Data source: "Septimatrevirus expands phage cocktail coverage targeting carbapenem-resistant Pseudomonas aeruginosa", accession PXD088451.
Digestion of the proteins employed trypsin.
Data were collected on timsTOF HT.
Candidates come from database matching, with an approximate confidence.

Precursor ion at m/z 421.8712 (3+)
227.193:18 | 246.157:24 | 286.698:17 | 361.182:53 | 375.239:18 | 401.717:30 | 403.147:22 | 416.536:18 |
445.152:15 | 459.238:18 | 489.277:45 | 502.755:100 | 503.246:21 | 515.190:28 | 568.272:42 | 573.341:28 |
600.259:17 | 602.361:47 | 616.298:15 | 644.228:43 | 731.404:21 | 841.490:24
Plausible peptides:
  QMSDAELKN(+0.98)AR	secure
Modifications: deamidation on N9
Chemical formula: C50H86N16O20S
Calculated monoisotopic mass: 1262.5925 Da
Error: -0.6 ppm
Intensity explained: 67%
Bonds covered: 8 of 10
From protein: Baseplate protein J-like barrel domain-containing protein (A0A6M4B7M4)
Residues: 184-194
Neutral mass: 1262.592 Da
Residues whose order the peaks leave open: D4-A5, A10-R11
Fragment annotation: 246.157: y2, 361.182: y3, 489.277: y4, 602.361: y5, 731.404: y6, 459.238: y8^2, 502.755: y9^2, 568.272: y10^2, 515.190: b5-H2O, 644.228: b6-H2O, 403.147: internal-SDAE